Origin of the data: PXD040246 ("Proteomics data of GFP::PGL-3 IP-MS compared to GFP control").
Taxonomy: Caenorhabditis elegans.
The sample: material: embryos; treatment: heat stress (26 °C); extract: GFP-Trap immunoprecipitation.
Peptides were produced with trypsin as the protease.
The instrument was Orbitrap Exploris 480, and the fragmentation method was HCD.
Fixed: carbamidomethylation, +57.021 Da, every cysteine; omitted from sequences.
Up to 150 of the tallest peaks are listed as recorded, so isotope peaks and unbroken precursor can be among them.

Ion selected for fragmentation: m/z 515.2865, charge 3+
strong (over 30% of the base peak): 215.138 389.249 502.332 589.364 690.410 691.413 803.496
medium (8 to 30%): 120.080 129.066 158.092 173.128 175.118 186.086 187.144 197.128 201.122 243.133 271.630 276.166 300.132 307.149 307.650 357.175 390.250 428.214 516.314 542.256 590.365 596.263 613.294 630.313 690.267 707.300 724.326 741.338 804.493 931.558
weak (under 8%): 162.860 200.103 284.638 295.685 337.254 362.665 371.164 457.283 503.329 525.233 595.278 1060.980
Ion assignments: 175.118 -> y1 +R, 276.166 -> y2 +T, 389.249 -> y3 +L, 502.332 -> y4 +L, 589.364 -> y5 +S, 690.410 -> y6 +T, 803.496 -> y7 +L, 931.558 -> y8 +Q, 243.133 -> b2 +LE, 357.175 -> b3 +N, 428.214 -> b4 +A, 542.256 -> b5 +N, 613.294 -> b6 +A, 158.092 -> y1-NH3, 525.233 -> b5-NH3, 595.278 -> b6-H2O, 596.263 -> b6-NH3, 724.326 -> b7-NH3, 215.138 -> a2, 173.128 -> int. SL-CO, 186.086 -> int. NA, 200.103 -> int. AQ, 201.122 -> int. SL, 300.132 -> int. NAN, 371.164 -> int. NANA, 390.250 -> y3 isotope, 590.365 -> y5 isotope, 691.413 -> y6 isotope, 804.493 -> y7 isotope
Possible peptides: {"LENANAQLTSLLTR": "firm"}
Mods: none | Elemental formula: C65H114N20O23 | Theoretical neutral mass: 1542.8366 Da | Mass error: +0.7 ppm | Matched intensity: 80% | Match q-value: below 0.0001 | Source protein: Structural maintenance of chromosomes protein 3 (smc-3, B2FDA8) | Residues: 863-876 | Stretches of unproven order: L1-E2